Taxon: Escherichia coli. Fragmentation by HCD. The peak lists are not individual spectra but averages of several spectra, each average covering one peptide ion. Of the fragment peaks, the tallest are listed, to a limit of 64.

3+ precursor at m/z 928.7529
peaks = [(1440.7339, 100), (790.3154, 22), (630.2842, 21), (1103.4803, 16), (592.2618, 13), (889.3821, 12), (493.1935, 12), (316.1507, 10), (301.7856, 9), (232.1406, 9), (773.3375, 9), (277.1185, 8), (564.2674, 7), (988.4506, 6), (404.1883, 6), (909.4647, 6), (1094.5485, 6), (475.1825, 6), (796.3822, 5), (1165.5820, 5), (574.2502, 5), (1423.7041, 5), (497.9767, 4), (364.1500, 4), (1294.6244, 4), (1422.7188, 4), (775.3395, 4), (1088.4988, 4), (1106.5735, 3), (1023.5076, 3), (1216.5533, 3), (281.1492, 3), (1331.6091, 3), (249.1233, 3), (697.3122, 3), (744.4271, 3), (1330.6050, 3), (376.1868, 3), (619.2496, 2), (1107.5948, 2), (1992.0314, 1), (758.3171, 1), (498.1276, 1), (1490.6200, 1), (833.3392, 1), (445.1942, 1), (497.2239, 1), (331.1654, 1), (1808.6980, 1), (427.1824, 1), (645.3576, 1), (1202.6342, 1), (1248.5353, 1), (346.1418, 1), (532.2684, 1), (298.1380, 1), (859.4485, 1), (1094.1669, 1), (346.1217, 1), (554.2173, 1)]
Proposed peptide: RLAAASGEKGVS[Phospho]GSCNIDVVC[Carbamidomethyl]PEGDGR (0.35); or RLAAASGEKGVSGS[Phospho]CNIDVVC[Carbamidomethyl]PEGDGR (0.35); or RLAAAS[Phospho]GEKGVSGSCNIDVVC[Carbamidomethyl]PEGDGR (0.20)
Too few site-determining ions to place the modification firmly.
Peak annotations under the best match: 232.1406: y(2) +GR, 404.1883: y(4) +GD, 630.2842: y(6) +PE, 790.3154: y(7) +C[Carbamidomethyl], 889.3821: y(8) +V, 445.1942: y(8)^2, 988.4506: y(9) +V, 1103.4803: y(10) +D, 1216.5533: y(11) +I, 1330.6050: y(12) +N, 1331.6091: y(12)+i